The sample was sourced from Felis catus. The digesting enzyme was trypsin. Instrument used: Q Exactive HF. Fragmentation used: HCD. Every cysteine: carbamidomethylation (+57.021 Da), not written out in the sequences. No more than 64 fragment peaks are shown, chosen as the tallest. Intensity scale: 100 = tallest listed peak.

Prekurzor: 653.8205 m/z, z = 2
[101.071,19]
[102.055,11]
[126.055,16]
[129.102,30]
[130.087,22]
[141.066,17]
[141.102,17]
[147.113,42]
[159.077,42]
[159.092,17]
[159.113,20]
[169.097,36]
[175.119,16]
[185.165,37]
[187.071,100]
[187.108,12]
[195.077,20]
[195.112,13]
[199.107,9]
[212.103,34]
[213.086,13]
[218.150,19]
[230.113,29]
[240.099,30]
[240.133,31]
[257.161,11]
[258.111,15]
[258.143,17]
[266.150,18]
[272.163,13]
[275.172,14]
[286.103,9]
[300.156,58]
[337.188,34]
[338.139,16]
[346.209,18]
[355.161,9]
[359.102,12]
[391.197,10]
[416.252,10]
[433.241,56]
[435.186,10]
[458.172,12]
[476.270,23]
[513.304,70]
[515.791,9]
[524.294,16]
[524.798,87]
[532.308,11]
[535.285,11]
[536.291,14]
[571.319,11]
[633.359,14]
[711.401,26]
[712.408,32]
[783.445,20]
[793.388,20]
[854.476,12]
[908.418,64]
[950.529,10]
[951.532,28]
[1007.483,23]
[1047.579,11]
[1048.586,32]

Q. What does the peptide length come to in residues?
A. The peptide is 12 residues long.

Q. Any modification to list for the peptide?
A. Negative.

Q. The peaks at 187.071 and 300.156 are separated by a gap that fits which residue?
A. For a gap of 113.085, the match is leucine or isoleucine (L/I), with residue mass 113.084.

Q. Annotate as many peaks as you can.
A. 147.113: y1+, 275.172: y2+, 346.209: y3+, 433.241: y4+, 532.308: y5+, 633.359: y6+, 793.388: y7+, 908.418: y8+, 1007.483: y9+, 187.071: b2+, 300.156: b3+, 129.102: y1-H2O+, 130.087: y1-NH3+, 257.161: y2-H2O+, 258.143: y2-NH3+, 159.077: a2+, 272.163: a3+, 101.071: Imm-Q, 102.055: Imm-E

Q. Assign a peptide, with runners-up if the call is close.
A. GELVDCTVSAQK
Chance of being right: 0.99
Looks chimeric with: QEPPAAPTPPTAK, charge 2, m/z 652.85; its peaks: 218.150: y2+, 258.111: b2+, 355.161: b3+, 416.252: y4+, 513.304: y5+, 711.401: y7+, 950.529: y10+, 1047.579: y11+